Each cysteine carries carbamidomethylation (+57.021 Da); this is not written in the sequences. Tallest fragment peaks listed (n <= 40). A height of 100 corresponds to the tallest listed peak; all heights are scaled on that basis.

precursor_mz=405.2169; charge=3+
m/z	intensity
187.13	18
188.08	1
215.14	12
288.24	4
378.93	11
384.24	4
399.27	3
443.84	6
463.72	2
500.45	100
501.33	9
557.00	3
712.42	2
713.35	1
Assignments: [(187.13, "a2"), (215.14, "b2"), (288.24, "y2"), (399.27, "precursor-H2O+++"), (443.84, "y7++"), (500.45, "y8++"), (557.00, "y9++")]
Peptide matches:
- TLLCVSHDIR, probability 0.90
Modifications: only the fixed ones | Elemental formula: C51H88N16O16S | Monoisotopic mass: 1212.6285 Da | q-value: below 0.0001 | Neutral mass: 1212.629 Da | Stretches of unproven order: C4-D8, I9-R10

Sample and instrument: Species of origin: Eubacterium limosum. Conditions of this sample: strain: ATCC 8486; material: cells; medium: defined medium with 50 mM proline betaine; treatment: growth substrate proline betaine. Protease: trypsin. For these measurements the instrument was Orbitrap Fusion. Fragment masses are of low resolution, good to about 0.5 m/z.